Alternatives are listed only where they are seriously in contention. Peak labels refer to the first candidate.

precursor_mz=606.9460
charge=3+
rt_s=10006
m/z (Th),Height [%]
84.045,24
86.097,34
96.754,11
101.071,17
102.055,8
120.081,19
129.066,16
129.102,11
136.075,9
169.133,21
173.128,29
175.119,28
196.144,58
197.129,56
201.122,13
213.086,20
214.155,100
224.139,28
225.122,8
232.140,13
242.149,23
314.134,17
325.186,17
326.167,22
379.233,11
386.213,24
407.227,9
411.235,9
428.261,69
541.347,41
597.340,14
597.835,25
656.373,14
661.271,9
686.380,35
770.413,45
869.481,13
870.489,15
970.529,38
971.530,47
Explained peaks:
175.119,y1
386.213,y3
84.045,Imm-E-H2O
120.081,Imm-F
101.071,Imm-Q
661.271,y5
102.055,Imm-E
Proposed peptide: SPFHVEVQSFC(cam)DPNR, 0.60; other, 0.40
Neutral mass: 1817.816 Da

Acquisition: The sample material stems from Trichoplax sp. H2. Sample details: material: whole animals. Digestion: trypsin. Fragmentation by HCD; spectra measured on Q Exactive.